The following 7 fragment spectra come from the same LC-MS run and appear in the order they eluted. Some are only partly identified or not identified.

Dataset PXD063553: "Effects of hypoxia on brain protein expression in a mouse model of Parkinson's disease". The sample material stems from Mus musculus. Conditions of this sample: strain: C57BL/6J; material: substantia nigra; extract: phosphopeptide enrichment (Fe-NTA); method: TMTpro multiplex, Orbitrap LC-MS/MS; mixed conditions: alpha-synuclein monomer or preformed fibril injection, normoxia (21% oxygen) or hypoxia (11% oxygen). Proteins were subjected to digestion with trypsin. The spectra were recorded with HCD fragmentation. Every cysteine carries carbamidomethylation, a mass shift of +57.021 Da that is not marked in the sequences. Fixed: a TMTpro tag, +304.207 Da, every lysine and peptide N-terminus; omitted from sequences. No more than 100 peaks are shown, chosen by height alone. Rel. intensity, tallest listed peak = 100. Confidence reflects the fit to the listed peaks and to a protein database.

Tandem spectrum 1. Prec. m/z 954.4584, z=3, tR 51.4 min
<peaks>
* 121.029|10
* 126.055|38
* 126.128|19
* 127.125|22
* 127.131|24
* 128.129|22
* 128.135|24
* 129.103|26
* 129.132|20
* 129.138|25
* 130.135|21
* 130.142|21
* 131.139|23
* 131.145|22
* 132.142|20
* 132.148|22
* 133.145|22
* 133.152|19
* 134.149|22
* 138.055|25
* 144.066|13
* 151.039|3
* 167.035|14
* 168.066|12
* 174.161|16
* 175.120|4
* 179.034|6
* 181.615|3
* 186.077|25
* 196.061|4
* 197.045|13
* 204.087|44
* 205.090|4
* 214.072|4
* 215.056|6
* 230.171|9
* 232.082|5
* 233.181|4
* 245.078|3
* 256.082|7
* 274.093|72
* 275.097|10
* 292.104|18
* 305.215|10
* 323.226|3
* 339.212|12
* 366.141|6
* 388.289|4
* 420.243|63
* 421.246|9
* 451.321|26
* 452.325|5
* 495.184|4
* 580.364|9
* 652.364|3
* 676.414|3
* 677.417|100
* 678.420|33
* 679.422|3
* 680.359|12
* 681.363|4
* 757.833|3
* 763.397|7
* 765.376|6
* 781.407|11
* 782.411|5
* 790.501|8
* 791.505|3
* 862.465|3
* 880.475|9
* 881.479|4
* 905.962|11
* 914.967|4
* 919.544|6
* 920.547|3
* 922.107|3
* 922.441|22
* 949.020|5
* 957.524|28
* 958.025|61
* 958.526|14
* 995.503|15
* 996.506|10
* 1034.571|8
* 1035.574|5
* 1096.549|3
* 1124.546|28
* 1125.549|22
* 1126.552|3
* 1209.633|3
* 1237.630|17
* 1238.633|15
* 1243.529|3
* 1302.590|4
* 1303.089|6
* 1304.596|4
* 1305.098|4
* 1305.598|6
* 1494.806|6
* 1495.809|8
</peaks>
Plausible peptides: {"DPYT[+947.3230]VDEIPEK": "90%"}
Chemical formula: C110[13C]14H195N17[15N]4O54
Monoisotopic mass: 2860.3509 Da
Precursor mass error: +0.9 ppm
Share of listed intensity explained: 81%
Protein's organism: Mus musculus
Ion assignments:
677.417 y3
274.093 NeuAc-H2O oxonium
420.243 b1
958.025 Y0++ M+1
204.087 HexNAc oxonium
678.420 y3 M+1
1124.546 b7
957.524 Y0++
451.321 y1
186.077 HexNAc-H2O oxonium
138.055 HexNAc fragment oxonium
129.138 reporter
127.131 reporter
128.135 reporter
131.139 reporter
131.145 reporter
132.148 reporter
134.149 reporter
133.145 reporter
128.129 reporter
1125.549 b7 M+1
127.125 reporter
130.142 reporter
130.135 reporter
129.132 reporter
132.142 reporter
126.128 reporter
133.152 reporter
292.104 NeuAc oxonium
1237.630 b8
1238.633 b8 M+1
995.503 b6
958.526 Y0++ M+2
144.066 HexNAc fragment oxonium
680.359 b3
339.212 y3++
168.066 HexNAc-2H2O oxonium
781.407 b4
275.097 NeuAc-H2O oxonium M+1
996.506 b6 M+1
305.215 whole tag
580.364 y2
421.246 b1 M+1
880.475 b5
1495.809 y10 M+1
790.501 y4
1034.571 y6
763.397 b4-H2O
919.544 y5
1494.806 y10
366.141 HexHexNAc oxonium
1035.574 y6 M+1
782.411 b4 M+1
452.325 y1 M+1
881.479 b5 M+1
681.363 b3 M+1
205.090 HexNAc oxonium M+1
679.422 y3 M+2
862.465 b5-H2O
791.505 y4 M+1
1209.633 a8
245.078 internal-DE
652.364 a3
1126.552 b7 M+2
1096.549 a7
920.547 y5 M+1

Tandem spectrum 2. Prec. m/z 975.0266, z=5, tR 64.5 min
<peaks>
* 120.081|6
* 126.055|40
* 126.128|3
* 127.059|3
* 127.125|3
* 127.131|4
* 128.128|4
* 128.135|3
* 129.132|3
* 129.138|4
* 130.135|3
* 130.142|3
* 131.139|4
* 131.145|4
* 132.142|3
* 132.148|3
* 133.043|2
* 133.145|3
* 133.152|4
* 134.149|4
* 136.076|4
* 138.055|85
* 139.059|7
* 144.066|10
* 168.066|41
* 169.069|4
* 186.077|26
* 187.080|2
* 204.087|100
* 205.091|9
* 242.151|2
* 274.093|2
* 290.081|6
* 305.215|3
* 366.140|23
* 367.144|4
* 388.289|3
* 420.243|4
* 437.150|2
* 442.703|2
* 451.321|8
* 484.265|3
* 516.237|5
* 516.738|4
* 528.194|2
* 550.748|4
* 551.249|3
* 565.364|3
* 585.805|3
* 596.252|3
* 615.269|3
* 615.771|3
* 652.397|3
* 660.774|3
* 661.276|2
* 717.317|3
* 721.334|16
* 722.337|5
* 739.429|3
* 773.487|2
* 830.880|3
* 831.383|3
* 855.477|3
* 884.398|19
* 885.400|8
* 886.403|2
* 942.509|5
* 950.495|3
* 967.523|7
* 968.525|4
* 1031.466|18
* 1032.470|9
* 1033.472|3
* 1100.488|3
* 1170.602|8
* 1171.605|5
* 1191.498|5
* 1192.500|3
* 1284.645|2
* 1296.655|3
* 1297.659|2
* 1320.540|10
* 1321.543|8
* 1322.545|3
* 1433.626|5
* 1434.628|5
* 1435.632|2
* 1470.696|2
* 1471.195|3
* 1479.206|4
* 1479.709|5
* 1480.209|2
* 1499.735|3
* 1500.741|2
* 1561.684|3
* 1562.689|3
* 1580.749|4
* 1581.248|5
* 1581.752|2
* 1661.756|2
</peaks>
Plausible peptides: no peptide assigned

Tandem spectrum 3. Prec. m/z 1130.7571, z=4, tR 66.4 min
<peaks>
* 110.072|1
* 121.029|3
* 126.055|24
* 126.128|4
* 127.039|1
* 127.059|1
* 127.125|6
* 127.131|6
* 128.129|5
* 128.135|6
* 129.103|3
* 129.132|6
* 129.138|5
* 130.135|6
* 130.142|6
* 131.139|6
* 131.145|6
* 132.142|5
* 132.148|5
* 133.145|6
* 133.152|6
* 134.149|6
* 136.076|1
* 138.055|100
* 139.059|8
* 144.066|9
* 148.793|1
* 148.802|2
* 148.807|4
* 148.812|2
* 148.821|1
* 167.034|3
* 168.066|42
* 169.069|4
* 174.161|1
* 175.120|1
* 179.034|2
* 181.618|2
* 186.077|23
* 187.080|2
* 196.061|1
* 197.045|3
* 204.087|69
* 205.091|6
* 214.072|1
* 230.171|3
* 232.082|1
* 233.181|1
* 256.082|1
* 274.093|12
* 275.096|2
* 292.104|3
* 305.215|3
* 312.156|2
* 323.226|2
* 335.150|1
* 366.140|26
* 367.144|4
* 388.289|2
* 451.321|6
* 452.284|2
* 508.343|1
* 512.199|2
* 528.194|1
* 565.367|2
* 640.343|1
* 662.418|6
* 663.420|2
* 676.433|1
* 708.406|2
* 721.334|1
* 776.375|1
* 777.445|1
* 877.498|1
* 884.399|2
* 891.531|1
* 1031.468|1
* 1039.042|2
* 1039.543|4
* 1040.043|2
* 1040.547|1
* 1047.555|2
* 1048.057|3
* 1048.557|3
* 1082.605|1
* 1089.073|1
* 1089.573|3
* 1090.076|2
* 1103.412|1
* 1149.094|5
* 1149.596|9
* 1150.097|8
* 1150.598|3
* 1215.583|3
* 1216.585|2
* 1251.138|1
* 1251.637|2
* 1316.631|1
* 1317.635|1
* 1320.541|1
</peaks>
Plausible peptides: {"FLNVTPNVEVNVECR, glycosylated (about 2426 Da of glycan, composition uncertain)": "90%"}
Ion assignments:
138.055 HexNAc fragment oxonium
204.087 HexNAc oxonium
168.066 HexNAc-2H2O oxonium
366.140 HexHexNAc oxonium
186.077 HexNAc-H2O oxonium
144.066 HexNAc fragment oxonium
1149.596 Y1++ M+1
139.059 HexNAc fragment oxonium M+1
1150.097 Y1++ M+2
129.132 reporter
133.152 reporter
134.149 reporter
127.125 reporter
133.145 reporter
205.091 HexNAc oxonium M+1
128.135 reporter
131.139 reporter
130.135 reporter
127.131 reporter
131.145 reporter
130.142 reporter
129.138 reporter
132.142 reporter
128.129 reporter
132.148 reporter
1149.094 Y1++
126.128 reporter
367.144 HexHexNAc oxonium M+1
169.069 HexNAc-2H2O oxonium M+1
1150.598 Y1++ M+3
1048.057 Y0++ M+1
305.215 whole tag
1215.583 y10
1048.557 Y0++ M+2
1216.585 y10 M+1
187.080 HexNAc-H2O oxonium M+1
452.284 b1
565.367 b2
512.199 HexHexNAcFuc oxonium
1047.555 Y0++
175.120 y1
776.375 y6
528.194 Hex2HexNAc oxonium
335.150 y2

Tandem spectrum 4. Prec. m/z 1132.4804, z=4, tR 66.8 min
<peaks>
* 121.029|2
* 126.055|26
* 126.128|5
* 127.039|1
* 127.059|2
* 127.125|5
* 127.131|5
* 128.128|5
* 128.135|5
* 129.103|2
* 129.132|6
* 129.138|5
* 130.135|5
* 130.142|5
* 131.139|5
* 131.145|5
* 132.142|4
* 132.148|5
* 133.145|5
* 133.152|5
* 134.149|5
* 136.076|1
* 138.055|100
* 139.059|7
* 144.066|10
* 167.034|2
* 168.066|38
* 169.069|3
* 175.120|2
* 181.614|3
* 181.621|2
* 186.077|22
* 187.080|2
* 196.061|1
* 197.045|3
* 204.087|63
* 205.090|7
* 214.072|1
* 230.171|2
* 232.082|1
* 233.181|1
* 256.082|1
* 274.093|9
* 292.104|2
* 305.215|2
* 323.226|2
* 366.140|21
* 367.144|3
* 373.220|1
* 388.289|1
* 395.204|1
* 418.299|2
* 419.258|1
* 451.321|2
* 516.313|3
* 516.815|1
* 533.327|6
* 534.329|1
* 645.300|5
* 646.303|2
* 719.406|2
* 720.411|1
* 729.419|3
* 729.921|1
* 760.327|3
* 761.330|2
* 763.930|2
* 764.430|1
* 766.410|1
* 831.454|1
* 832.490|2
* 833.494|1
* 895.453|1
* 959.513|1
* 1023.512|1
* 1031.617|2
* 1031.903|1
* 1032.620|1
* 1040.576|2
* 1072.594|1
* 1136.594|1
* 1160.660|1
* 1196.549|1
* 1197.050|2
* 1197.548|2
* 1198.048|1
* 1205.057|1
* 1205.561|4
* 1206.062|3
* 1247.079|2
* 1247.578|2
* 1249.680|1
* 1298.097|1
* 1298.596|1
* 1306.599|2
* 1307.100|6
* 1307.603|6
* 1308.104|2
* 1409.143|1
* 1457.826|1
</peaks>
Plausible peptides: {"LDWLGN[+2116.7564]CSGLNDDSYGYR picked at isotope +1": "90%"}
Chemical formula: C179[13C]7H286N32[15N]2O93S
Monoisotopic mass: 4524.8592 Da
Share of listed intensity explained: 81%
Protein's organism: Mus musculus
Ion assignments:
138.055 HexNAc fragment oxonium
204.087 HexNAc oxonium
168.066 HexNAc-2H2O oxonium
186.077 HexNAc-H2O oxonium
366.140 HexHexNAc oxonium
144.066 HexNAc fragment oxonium
274.093 NeuAc-H2O oxonium
139.059 HexNAc fragment oxonium M+1
205.090 HexNAc oxonium M+1
1307.603 Y1++ M+2
129.132 reporter
533.327 b2
1307.100 Y1++ M+1
134.149 reporter
128.135 reporter
133.152 reporter
130.135 reporter
131.145 reporter
133.145 reporter
129.138 reporter
127.131 reporter
131.139 reporter
645.300 y5
128.128 reporter
130.142 reporter
132.148 reporter
127.125 reporter
126.128 reporter
132.142 reporter
1205.561 Y0++ M+1
367.144 HexHexNAc oxonium M+1
169.069 HexNAc-2H2O oxonium M+1
760.327 y6
1206.062 Y0++ M+2
187.080 HexNAc-H2O oxonium M+1
1308.104 Y1++ M+3
719.406 b3
305.215 whole tag
292.104 NeuAc oxonium
646.303 y5 M+1
418.299 b1
1306.599 Y1++
832.490 b4
175.120 y1
761.330 y6 M+1
534.329 b2 M+1
833.494 b4 M+1
1205.057 Y0++
720.411 b3 M+1

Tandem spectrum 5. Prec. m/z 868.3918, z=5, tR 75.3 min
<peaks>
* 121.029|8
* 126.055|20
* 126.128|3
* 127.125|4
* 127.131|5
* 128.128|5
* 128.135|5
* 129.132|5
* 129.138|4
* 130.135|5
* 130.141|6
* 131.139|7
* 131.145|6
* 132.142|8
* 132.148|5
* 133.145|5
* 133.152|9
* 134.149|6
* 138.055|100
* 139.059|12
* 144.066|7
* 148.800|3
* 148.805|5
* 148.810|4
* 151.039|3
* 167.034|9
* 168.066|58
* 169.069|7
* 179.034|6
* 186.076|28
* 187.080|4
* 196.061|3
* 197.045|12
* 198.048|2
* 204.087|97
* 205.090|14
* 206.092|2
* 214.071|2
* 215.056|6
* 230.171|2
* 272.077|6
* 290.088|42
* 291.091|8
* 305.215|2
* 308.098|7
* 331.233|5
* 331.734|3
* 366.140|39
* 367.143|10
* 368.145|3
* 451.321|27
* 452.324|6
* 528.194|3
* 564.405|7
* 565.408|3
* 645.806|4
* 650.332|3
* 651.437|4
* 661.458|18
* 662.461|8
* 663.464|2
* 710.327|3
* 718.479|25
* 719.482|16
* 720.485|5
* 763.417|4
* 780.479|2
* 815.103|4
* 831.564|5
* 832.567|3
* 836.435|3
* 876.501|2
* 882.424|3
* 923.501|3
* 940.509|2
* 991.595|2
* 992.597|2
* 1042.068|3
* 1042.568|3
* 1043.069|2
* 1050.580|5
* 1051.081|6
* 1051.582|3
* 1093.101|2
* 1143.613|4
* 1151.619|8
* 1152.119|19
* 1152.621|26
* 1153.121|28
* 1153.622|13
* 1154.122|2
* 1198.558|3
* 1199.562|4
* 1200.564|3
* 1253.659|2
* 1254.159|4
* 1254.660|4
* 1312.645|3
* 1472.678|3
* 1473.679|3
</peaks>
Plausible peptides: not identified

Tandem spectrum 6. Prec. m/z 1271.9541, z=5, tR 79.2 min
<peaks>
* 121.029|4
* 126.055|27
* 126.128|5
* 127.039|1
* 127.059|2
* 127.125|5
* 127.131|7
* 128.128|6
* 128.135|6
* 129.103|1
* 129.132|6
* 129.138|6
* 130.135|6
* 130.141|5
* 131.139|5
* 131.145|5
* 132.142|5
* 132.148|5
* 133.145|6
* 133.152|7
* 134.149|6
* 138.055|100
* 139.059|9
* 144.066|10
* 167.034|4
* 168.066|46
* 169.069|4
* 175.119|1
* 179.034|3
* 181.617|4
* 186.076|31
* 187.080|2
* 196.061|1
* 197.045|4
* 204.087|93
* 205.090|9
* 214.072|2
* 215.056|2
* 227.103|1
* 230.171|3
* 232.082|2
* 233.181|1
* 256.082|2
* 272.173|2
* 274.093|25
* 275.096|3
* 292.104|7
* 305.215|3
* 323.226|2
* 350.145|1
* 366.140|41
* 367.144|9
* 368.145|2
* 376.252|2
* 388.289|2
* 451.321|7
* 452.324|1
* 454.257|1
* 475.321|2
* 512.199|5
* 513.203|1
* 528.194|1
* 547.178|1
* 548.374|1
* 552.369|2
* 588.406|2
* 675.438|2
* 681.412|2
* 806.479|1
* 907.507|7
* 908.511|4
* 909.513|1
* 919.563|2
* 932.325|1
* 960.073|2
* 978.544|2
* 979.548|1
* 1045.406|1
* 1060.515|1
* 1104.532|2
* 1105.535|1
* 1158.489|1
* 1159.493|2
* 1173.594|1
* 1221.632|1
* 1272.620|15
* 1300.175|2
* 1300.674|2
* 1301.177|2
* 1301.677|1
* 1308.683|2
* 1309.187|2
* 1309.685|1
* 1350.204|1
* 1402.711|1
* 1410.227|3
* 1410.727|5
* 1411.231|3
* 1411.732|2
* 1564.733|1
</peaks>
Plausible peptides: no peptide assigned

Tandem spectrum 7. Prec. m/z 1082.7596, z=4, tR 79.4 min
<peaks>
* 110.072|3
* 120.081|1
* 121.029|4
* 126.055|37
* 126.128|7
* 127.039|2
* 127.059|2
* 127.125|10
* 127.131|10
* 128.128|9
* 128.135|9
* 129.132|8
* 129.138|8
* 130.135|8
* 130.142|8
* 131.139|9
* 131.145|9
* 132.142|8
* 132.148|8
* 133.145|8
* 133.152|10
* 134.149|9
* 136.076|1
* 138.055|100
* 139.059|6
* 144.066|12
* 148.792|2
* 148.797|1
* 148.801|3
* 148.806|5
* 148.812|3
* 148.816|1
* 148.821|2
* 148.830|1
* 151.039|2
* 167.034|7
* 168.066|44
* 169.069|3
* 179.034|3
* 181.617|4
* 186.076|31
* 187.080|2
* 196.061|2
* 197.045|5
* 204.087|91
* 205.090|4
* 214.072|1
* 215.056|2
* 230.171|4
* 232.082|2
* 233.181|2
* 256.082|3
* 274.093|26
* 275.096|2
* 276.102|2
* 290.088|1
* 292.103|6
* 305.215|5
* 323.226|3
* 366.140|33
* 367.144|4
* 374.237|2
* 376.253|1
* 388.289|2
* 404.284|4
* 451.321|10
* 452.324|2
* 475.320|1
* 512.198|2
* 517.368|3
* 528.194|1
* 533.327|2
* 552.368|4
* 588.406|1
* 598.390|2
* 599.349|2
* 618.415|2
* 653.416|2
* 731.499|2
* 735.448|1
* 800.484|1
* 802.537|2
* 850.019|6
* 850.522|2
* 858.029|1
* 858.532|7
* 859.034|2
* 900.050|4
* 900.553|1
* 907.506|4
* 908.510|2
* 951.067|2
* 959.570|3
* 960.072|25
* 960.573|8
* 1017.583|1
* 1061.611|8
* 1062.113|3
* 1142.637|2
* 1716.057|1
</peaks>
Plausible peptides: {"VLTLANFTTK carrying about 2612 Da of N-glycan of unsettled composition": "90%"}
Ion assignments:
138.055 HexNAc fragment oxonium
204.087 HexNAc oxonium
168.066 HexNAc-2H2O oxonium
366.140 HexHexNAc oxonium
186.076 HexNAc-H2O oxonium
274.093 NeuAc-H2O oxonium
960.072 Y1++
144.066 HexNAc fragment oxonium
133.152 reporter
451.321 y1
127.131 reporter
127.125 reporter
131.145 reporter
128.128 reporter
134.149 reporter
128.135 reporter
131.139 reporter
129.132 reporter
132.148 reporter
129.138 reporter
130.142 reporter
130.135 reporter
1061.611 Y2++
960.573 Y1++ M+1
133.145 reporter
132.142 reporter
126.128 reporter
858.532 Y0++
292.103 NeuAc oxonium
139.059 HexNAc fragment oxonium M+1
305.215 whole tag
205.090 HexNAc oxonium M+1
367.144 HexHexNAc oxonium M+1
552.368 y2
404.284 b1
169.069 HexNAc-2H2O oxonium M+1
1062.113 Y2++ M+1
517.368 b2
618.415 b3
1142.637 Y3++
802.537 b5
653.416 y3
859.034 Y0++ M+1
512.198 HexHexNAcFuc oxonium
275.096 NeuAc-H2O oxonium M+1
452.324 y1 M+1
731.499 b4
187.080 HexNAc-H2O oxonium M+1
1716.057 Y0
120.081 Imm-F
528.194 Hex2HexNAc oxonium
800.484 y4